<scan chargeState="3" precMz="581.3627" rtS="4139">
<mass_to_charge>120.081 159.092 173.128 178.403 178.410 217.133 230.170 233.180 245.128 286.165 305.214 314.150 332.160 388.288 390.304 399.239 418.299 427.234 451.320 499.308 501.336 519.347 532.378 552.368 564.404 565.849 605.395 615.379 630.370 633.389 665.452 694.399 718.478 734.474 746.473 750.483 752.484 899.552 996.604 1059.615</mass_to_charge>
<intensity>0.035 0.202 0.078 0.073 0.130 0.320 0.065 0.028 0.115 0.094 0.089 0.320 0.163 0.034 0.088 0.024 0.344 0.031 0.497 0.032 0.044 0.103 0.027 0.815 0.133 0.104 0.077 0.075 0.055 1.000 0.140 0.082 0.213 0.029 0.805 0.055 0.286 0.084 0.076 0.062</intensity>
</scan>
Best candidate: (tmtpro)-ITNIPFSITK(tmtpro)
Assignment confidence: 0.99
Calculated monoisotopic mass: 1741.0635 Da
Mass error: +1.6 ppm
Cleavages seen: 9 of 9
Species: Homo sapiens
Observed mass: 1741.066 Da
Residues whose order the peaks leave open: none
Fragment ions: [(633.389, "b3"), (552.368, "y2"), (746.473, "b4"), (451.320, "y1"), (418.299, "b1"), (217.133, "internal-PF-CO"), (314.150, "internal-PFS-H2O"), (752.484, "y4"), (718.478, "a4"), (332.160, "internal-PFS"), (665.452, "y3"), (245.128, "internal-PF"), (519.347, "b2"), (305.214, "intact tag"), (390.304, "a1"), (899.552, "y5"), (605.395, "a3"), (996.604, "y6"), (615.379, "b3-H2O"), (1059.615, "b7-H2O"), (501.336, "b2-H2O"), (120.081, "F immonium"), (734.474, "y4-H2O")]

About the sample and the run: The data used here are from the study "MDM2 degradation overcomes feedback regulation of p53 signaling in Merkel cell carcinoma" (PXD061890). Sample: Homo sapiens. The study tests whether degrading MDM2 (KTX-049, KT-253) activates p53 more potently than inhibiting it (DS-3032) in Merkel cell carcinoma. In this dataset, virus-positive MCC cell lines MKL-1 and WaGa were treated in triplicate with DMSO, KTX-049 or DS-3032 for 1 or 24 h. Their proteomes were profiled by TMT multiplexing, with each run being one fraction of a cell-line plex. Cleavage enzyme: trypsin. The instrument in this experiment was Orbitrap Fusion Lumos; ions were fragmented by HCD.